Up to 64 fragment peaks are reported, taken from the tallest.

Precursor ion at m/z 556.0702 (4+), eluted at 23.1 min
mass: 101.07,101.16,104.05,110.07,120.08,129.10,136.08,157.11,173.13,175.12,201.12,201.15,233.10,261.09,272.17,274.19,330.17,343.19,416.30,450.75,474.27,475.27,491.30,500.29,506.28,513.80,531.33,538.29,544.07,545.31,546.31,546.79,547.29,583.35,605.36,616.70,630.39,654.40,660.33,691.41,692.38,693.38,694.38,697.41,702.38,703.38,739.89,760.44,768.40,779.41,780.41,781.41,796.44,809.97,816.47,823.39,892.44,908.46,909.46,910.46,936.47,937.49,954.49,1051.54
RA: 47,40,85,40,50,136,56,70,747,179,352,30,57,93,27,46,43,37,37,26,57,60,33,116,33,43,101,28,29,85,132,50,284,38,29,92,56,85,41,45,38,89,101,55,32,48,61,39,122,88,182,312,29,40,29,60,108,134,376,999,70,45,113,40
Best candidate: MEITKVVRHTPGELVDKLR
Reliability: high, 99%
Also possible: n/a
Modifications: none
Mass error: +4.7 ppm
Bond coverage: 12 of 18
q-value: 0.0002
Protein match: ParB-like catalytic effector domain-containing protein (SAMN02745219_02057, A0A1M6HN15)
Precursor neutral mass: 2220.252 Da
Order not fixed by the main ion series: T4-K5, R8-T10, P11-E13, K17-L18
Explained peaks: 104.05 is M immonium, 110.07 is H immonium, 157.11 is y1-H2O, 175.12 is y1, 233.10 is a2, 261.09 is b2, 416.30 is y3, 474.27 is y12³⁺, 513.80 is y9²⁺, 531.33 is y4, 616.70 is y16³⁺, 630.39 is y5, 654.40 is y17³⁺, 697.41 is y18³⁺, 739.89 is b13²⁺, 760.44 is y13²⁺, 796.44 is b14²⁺, 809.97 is y14²⁺

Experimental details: Taxonomy: Desulfofundulus sp. TPOSR. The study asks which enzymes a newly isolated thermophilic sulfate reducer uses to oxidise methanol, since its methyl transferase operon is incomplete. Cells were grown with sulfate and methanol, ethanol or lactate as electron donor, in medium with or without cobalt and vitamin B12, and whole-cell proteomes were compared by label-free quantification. The sample: strain: TPOSR (DSM 110707); genome: GCF_011393055.1; material: cells; treatment: lactate (20 mM) as electron donor; time: mid-exponential phase. Digestion protease: trypsin. MS instrument: Orbitrap Exploris 480 | fragmentation: HCD.